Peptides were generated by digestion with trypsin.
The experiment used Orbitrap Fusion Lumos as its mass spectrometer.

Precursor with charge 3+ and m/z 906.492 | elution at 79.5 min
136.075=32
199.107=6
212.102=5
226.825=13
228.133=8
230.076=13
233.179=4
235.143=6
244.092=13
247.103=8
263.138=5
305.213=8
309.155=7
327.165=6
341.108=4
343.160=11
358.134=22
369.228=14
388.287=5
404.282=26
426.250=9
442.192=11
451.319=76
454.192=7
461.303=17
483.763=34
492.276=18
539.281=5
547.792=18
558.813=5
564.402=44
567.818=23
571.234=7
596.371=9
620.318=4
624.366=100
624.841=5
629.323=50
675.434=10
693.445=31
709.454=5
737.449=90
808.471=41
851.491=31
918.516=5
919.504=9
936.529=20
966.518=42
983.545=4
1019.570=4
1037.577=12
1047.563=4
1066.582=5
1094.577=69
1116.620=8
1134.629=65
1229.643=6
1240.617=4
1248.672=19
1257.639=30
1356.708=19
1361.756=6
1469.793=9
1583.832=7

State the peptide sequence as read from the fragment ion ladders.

The precursor sits at m/z 906.492 with charge 3+, so the neutral mass is 2716.454 Da.

y series, read from the C-terminus, beginning at water plus a proton (19.018):
y1 451.319: +432.301 = K(+304.21)
y2 564.402: +113.083 = L/I
y3 693.445: +129.043 = E
y4 808.471: +115.026 = D
y5 936.529: +128.058 = Q
y6 1037.577: +101.048 = T
y7 1134.629: +97.052 = P
y8 1248.672: +114.043 = N
y9 1361.756: +113.084 = L/I
Interval from the last y ion to the full peptide (MH+): 1355.71 = an unassigned stretch

b ladder, read from the N-terminal end, beginning with a proton (1.007):
b1 404.282: +403.275 = V with the terminal +304.21
b2 461.303: +57.021 = G
b3 624.366: +163.063 = Y
b4 737.449: +113.083 = L/I
b5 851.491: +114.042 = N
b6 966.518: +115.027 = D
b7 1094.577: +128.059 = Q
b8 1257.639: +163.062 = Y
b9 1356.708: +99.069 = V
b10 1469.793: +113.085 = L/I
b11 1583.832: +114.039 = N

The peptide assignment is (+304.21)-VGYINDQYVLNPTQDELK(+304.21), for which the calculated mass is 2716.457 Da. Caveat: nothing in these steps tells L from I.

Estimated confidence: 0.99
Ion assignments: 451.319 [y1], 564.402 [y2], 693.445 [y3], 808.471 [y4], 936.529 [y5], 1037.577 [y6], 1134.629 [y7], 567.818 [y7++], 1248.672 [y8], 624.841 [y8++], 1361.756 [y9], 404.282 [b1], 461.303 [b2], 624.366 [b3], 737.449 [b4], 851.491 [b5], 966.518 [b6], 1094.577 [b7], 1257.639 [b8], 1356.708 [b9], 1469.793 [b10], 1583.832 [b11], 675.434 [y3-H2O], 918.516 [y5-H2O], 919.504 [y5-NH3], 1019.570 [y6-H2O], 1116.620 [y7-H2O], 558.813 [y7-H2O++], 1240.617 [b8-NH3], 596.371 [a3], 709.454 [a4], 1066.582 [a7], 1229.643 [a8], 199.107 [internal PT], 212.102 [internal NP], 228.133 [internal IN], 230.076 [internal ND], 235.143 [internal YV-CO], 244.092 [internal DQ], 263.138 [internal YV], 309.155 [internal PTQ-H2O], 327.165 [internal PTQ], 343.160 [internal IND], 358.134 [internal NDQ], 442.192 [internal PTQD], 571.234 [internal PTQDE], 136.075 [Y immonium], 305.213 [tag ion]